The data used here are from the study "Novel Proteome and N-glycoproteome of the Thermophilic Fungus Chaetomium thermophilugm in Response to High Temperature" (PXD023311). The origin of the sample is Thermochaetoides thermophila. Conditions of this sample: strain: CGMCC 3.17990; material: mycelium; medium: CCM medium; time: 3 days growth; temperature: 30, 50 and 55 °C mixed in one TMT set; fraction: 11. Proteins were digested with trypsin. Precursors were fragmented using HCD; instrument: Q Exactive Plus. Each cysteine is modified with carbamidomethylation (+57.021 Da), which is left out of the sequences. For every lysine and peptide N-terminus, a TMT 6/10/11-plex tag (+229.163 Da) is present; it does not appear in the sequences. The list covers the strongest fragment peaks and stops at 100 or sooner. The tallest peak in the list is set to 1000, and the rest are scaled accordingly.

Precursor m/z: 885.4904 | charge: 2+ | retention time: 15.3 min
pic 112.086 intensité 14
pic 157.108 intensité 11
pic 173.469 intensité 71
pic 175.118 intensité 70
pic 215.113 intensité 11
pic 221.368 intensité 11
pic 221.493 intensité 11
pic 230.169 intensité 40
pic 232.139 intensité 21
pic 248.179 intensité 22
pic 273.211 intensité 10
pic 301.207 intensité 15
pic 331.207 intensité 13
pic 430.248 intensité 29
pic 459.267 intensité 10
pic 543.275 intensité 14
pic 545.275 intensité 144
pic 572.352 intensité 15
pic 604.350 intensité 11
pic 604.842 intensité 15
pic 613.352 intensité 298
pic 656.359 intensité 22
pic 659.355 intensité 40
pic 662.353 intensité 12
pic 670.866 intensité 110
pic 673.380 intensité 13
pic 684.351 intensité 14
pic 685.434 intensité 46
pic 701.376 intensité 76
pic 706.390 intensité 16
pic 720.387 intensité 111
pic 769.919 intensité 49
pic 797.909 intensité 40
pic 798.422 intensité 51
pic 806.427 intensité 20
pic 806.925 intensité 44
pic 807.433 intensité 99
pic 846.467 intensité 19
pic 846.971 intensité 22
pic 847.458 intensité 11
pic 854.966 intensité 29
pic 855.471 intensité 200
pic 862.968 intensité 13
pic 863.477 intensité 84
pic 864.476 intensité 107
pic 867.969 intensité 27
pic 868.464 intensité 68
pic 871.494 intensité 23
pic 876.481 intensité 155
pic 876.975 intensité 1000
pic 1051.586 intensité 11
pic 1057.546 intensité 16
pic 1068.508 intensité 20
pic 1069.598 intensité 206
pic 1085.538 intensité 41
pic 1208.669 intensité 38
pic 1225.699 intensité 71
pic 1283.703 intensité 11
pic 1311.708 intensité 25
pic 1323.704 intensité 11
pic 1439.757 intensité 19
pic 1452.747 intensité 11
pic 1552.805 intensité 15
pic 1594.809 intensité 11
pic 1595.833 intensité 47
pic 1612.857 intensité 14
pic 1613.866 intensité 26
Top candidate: AEDRPTGEILQVGR (confidence 0.99)
Modified residues: only the fixed ones
Elemental formula: C72[13C]4H129N22[15N]O25
Theoretical neutral mass: 1768.9635 Da
Precursor mass error: +1.6 ppm
Share of listed intensity explained: 73%
Source protein: Uncharacterized protein (CTHT_0060070, G0SEX8)
Protein positions: 322-335
Species: Chaetomium thermophilum
Peak identities:
112.086	immonium R-NH3
157.108	y1-H2O
175.118	y1
215.113	y2-NH3
230.169	tag ion
232.139	y2
273.211	a1
301.207	b1
331.207	y3
430.248	b2
459.267	y4
543.275	b8++
545.275	b3
572.352	y5
604.350	y11-H2O++
604.842	y11-NH3++
613.352	y11++
656.359	b10++
662.353	y12-NH3++
670.866	y12++
673.380	a4
684.351	b4-NH3
685.434	y6
701.376	b4
720.387	b11++
769.919	b12++
798.422	b5
871.494	y8
876.481	precursor-H2O++
876.975	precursor-NH3++
1051.586	y10-H2O
1057.546	a8
1068.508	b8-NH3
1069.598	y10
1085.538	b8
1208.669	y11-NH3
1225.699	y11
1311.708	b10
1323.704	y12-NH3
1439.757	b11
1452.747	y13-NH3